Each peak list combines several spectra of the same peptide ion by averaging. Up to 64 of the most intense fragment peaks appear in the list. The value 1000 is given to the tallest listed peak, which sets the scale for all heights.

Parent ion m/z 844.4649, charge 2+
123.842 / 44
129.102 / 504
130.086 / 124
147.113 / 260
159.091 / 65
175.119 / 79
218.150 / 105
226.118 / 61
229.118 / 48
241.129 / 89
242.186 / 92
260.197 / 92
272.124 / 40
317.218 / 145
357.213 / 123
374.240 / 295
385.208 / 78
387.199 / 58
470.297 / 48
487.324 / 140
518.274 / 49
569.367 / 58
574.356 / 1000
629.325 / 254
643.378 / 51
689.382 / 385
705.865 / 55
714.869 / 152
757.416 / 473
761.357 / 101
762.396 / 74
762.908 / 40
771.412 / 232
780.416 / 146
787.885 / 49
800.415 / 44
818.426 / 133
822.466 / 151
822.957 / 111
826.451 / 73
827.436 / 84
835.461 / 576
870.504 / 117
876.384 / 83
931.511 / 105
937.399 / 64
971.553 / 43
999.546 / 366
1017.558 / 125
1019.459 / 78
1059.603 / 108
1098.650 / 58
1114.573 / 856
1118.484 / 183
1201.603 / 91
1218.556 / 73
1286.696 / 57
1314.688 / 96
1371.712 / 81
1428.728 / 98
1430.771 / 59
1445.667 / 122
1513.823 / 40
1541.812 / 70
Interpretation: TRELEKLEN[Deamidated]SLGGIK
Estimated confidence: 99%
Also possible: n/a
Mods: deamidation on N9 | Formula: C72H126N20O26 | Calculated monoisotopic mass: 1686.9152 Da | Bond coverage: 12 of 14 | From protein: Small ribosomal subunit protein uS2 (rpsB, P0A7V0) | Location: 138-152 | Taxon: Escherichia coli
Explained peaks: 129.102: y1-18; 130.086: y1-17; 147.113: y1; 241.129: b2-17; 242.186: y2-18; 260.197: y2; 317.218: y3; 357.213: y4-17; 374.240: y4; 387.199: b3; 470.297: y5-17; 487.324: y5; 574.356: y6; 629.325: b5; 689.382: y7; 705.865: b13-18^2; 714.869: b13^2; 757.416: b6; 771.412: b14^2; 800.415: y8-18; 818.426: y8; 835.461: precursor-18^2; 870.504: b7; 931.511: y9; 971.553: a8; 999.546: b8; 1059.603: y10; 1114.573: b9; 1201.603: b10; 1286.696: a11; 1314.688: b11; 1371.712: b12; 1428.728: b13; 1430.771: y13; 1513.823: a14; 1541.812: b14

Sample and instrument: Source species: Escherichia coli. Fragmentation by HCD.